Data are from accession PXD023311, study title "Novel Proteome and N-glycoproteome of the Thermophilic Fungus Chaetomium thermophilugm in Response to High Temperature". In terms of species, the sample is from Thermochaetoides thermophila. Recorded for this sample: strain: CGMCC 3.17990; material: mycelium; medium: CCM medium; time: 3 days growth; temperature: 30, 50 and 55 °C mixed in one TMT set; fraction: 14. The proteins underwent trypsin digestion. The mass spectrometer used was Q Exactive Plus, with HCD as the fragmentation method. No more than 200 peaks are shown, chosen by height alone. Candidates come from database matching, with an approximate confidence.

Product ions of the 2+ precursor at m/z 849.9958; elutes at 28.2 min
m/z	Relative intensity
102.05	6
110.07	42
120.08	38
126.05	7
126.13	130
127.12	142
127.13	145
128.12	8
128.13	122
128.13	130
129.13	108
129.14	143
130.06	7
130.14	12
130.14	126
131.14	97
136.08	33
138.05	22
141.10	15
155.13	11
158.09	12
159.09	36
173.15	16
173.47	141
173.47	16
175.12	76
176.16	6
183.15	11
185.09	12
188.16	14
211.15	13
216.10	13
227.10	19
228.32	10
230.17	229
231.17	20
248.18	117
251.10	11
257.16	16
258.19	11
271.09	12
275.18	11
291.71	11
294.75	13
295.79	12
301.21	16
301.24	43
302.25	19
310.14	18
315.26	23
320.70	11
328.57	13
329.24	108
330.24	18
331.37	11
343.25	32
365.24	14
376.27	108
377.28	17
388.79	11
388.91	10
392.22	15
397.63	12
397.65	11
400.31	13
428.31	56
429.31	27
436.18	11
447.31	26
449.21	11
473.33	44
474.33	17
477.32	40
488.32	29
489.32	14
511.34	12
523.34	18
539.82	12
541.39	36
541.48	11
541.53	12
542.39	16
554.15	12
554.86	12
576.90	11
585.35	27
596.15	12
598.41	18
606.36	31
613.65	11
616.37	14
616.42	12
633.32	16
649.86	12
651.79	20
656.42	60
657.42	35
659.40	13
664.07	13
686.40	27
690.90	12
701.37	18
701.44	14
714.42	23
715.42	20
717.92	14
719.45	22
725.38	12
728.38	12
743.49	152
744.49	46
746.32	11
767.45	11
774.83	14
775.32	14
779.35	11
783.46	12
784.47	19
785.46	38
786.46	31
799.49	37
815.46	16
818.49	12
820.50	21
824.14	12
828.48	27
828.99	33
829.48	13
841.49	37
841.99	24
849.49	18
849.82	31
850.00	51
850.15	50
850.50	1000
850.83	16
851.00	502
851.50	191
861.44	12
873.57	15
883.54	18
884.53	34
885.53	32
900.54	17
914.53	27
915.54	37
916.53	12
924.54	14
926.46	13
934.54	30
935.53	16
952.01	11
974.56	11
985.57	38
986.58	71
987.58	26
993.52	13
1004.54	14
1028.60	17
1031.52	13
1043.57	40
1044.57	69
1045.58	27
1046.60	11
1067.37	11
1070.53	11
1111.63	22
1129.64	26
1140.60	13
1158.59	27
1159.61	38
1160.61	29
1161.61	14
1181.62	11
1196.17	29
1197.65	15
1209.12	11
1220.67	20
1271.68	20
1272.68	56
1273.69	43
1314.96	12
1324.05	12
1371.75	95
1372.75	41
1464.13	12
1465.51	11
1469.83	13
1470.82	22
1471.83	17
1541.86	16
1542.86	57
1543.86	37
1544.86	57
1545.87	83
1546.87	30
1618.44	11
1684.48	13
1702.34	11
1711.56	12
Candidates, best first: {"(+229.16)-VVLDEVTPETLVR": "99%"}
Intensity explained: 32%; From protein: Mitochondrial GTPase 1-like protein (CTHT_0013380, G0S1F2); Location: 320-332; Species: Chaetomium thermophilum; Residues whose order the peaks leave open: P8-E9, T10-V12
Assignments: y1 +R = 175.12 | y4 +TLV = 488.32 | y6 +PE = 714.42 | y7 +T = 815.46 | y8 +V = 914.53 | y9 +E = 1043.57 | y10 +D = 1158.59 | y11 +L = 1271.68 | b1 +(+229.16)-V = 329.24 | b2 +V = 428.31 | b3 +L = 541.39 | b4 +D = 656.42 | b5 +E = 785.46 | b6 +V = 884.53 | b7 +T = 985.57 | y1-NH3 = 158.09 | y2-NH3 = 257.16 | y10-H2O = 1140.60 | b5-H2O = 767.45 | a1 = 301.24 | a2 = 400.31 | precursor-NH3 2+ = 841.49 | precursor 2+ = 850.00 | immonium E = 102.05 | intact tag = 230.17 | tag reporter = 126.13 | tag reporter = 127.12 | tag reporter = 127.13 | tag reporter = 128.12 | tag reporter = 128.13 | tag reporter = 128.13 | tag reporter = 129.13 | tag reporter = 129.14 | tag reporter = 130.14 | tag reporter = 130.14 | tag reporter = 131.14 | intact tag iso1 = 231.17 | a1 iso1 = 302.25 | b1 iso1 = 330.24 | b2 iso1 = 429.31 | y4 iso1 = 489.32 | b3 iso1 = 542.39 | b4 iso1 = 657.42 | y6 iso1 = 715.42 | b5 iso1 = 786.46 | precursor-NH3 2+ iso1 = 841.99 | b6 iso1 = 885.53